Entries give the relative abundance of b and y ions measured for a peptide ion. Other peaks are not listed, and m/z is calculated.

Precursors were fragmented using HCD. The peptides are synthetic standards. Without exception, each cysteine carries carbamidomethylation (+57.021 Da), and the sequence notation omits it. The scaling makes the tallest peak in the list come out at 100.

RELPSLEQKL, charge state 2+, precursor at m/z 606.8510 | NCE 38
mz[132.102] = 2 y1
mz[260.197] = 35 y2
mz[286.151] = 14 b2
mz[292.164] = 1 b5++
mz[388.255] = 3 y3
mz[399.235] = 29 b3
mz[496.288] = 2 b4
mz[517.298] = 1 y4
mz[583.320] = 56 b5
mz[696.404] = 55 b6
mz[814.467] = 2 y7
mz[825.446] = 100 b7
mz[953.505] = 31 b8
mz[1081.600] = 2 b9

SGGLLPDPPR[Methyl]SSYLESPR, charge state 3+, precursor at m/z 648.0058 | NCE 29
mz[145.061] = 1 b2
mz[202.082] = 6 b3
mz[315.166] = 15 b4
mz[359.204] = 1 y3
mz[428.250] = 6 b5
mz[651.844] = 100 y11++
mz[709.357] = 1 y12++
mz[757.884] = 41 y13++
mz[814.426] = 10 y14++
mz[899.478] = 1 y16++

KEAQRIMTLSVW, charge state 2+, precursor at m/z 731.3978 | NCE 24
mz[205.097] = 25 y1
mz[304.166] = 15 y2
mz[536.303] = 15 b9++
mz[579.819] = 35 b10++
mz[629.353] = 100 b11++
mz[857.466] = 5 b7
mz[1071.598] = 10 b9
mz[1158.630] = 10 b10
mz[1257.698] = 10 b11

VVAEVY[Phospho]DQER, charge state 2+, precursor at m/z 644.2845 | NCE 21
mz[175.119] = 4 y1
mz[199.144] = 52 b2
mz[270.181] = 23 b3
mz[304.162] = 2 y2
mz[399.224] = 27 b4
mz[432.220] = 3 y3
mz[445.176] = 8 y6++
mz[498.292] = 14 b5
mz[509.698] = 9 y7++
mz[545.216] = 92 y8++
mz[547.247] = 6 y4
mz[594.750] = 15 y9++
mz[741.322] = 4 b6
mz[790.277] = 46 y5
mz[856.349] = 2 b7
mz[889.345] = 42 y6
mz[984.407] = 5 b8
mz[1018.388] = 24 y7
mz[1089.425] = 100 y8
mz[1113.450] = 2 b9
mz[1188.493] = 2 y9

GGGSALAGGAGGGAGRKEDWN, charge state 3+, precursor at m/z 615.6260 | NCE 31
mz[115.050] = 3 b2
mz[133.061] = 8 y1
mz[172.072] = 5 b3
mz[259.104] = 7 b4
mz[319.140] = 6 y2
mz[330.141] = 17 b5
mz[443.225] = 7 b6
mz[514.262] = 4 b7
mz[545.257] = 2 y10++
mz[573.768] = 9 y11++
mz[609.286] = 8 y12++
mz[637.797] = 12 y13++
mz[666.308] = 76 y14++
mz[701.827] = 100 y15++
mz[758.369] = 42 y16++
mz[793.887] = 14 y17++
mz[837.403] = 2 y18++
mz[865.914] = 2 y19++
mz[904.427] = 2 y7
mz[1032.486] = 1 y9
mz[1089.507] = 2 y10
mz[1146.529] = 4 y11
mz[1331.609] = 1 y14

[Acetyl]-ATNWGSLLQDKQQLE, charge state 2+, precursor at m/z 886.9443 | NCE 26
mz[148.060] = 16 y1
mz[215.103] = 8 b2
mz[261.145] = 75 y2
mz[329.146] = 73 b3
mz[389.203] = 17 y3
mz[515.225] = 70 b4
mz[517.262] = 10 y4
mz[572.246] = 39 b5
mz[628.817] = 8 b11++
mz[645.357] = 19 y5
mz[659.278] = 27 b6
mz[692.846] = 23 b12++
mz[722.875] = 14 y12++
mz[756.876] = 100 b13++
mz[760.384] = 36 y6
mz[772.362] = 20 b7
mz[779.897] = 5 y13++
mz[813.418] = 82 b14++
mz[830.420] = 13 y14++
mz[885.446] = 28 b8
mz[888.442] = 46 y7
mz[1001.526] = 48 y8
mz[1013.505] = 3 b9
mz[1114.610] = 16 y9
mz[1128.532] = 3 b10
mz[1201.642] = 15 y10
mz[1256.627] = 5 b11
mz[1258.664] = 47 y11
mz[1384.686] = 24 b12
mz[1444.743] = 7 y12
mz[1512.744] = 30 b13

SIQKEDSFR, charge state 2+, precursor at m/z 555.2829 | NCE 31
mz[175.119] = 14 y1
mz[201.123] = 34 b2
mz[322.187] = 4 y2
mz[329.182] = 11 b3
mz[391.196] = 7 y6++
mz[409.219] = 40 y3
mz[455.225] = 27 y7++
mz[511.767] = 10 y8++
mz[524.246] = 32 y4
mz[586.320] = 1 b5
mz[653.289] = 86 y5
mz[701.346] = 6 b6
mz[781.384] = 100 y6
mz[909.442] = 82 y7

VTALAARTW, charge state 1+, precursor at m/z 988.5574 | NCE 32
mz[272.160] = 34 b3
mz[306.145] = 26 y2
mz[385.245] = 30 b4
mz[456.282] = 34 b5
mz[533.283] = 16 y4
mz[683.420] = 100 b7
mz[784.468] = 58 b8
mz[788.441] = 21 y7

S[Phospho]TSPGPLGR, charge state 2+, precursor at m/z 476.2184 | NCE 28
mz[175.119] = 2 y1
mz[221.642] = 4 y4++
mz[232.140] = 6 y2
mz[250.153] = 2 y5++
mz[269.053] = 22 b2
mz[298.679] = 37 y6++
mz[342.195] = 9 y7++
mz[356.085] = 5 b3
mz[442.277] = 16 y4
mz[499.299] = 23 y5
mz[596.352] = 100 y6
mz[683.383] = 9 y7

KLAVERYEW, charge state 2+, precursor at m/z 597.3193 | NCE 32
mz[205.097] = 4 y1
mz[242.186] = 6 b2
mz[313.223] = 3 b3
mz[412.292] = 2 b4
mz[495.274] = 6 b8++
mz[653.304] = 5 y4
mz[782.347] = 15 y5
mz[860.499] = 1 b7
mz[881.415] = 22 y6
mz[952.452] = 100 y7
mz[989.541] = 5 b8
mz[1065.536] = 59 y8

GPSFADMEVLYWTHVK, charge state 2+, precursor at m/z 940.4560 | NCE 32
mz[147.113] = 11 y1
mz[155.081] = 39 b2
mz[242.114] = 56 b3
mz[246.181] = 21 y2
mz[383.240] = 70 y3
mz[389.182] = 13 b4
mz[484.288] = 70 y4
mz[575.246] = 24 b6
mz[670.367] = 75 y5
mz[833.430] = 86 y6
mz[835.329] = 20 b8
mz[934.398] = 13 b9
mz[946.515] = 94 y7
mz[1045.583] = 76 y8
mz[1047.482] = 13 b10
mz[1174.625] = 83 y9
mz[1305.666] = 48 y10
mz[1420.693] = 100 y11
mz[1491.730] = 90 y12
mz[1638.798] = 13 y13
mz[1725.830] = 31 y14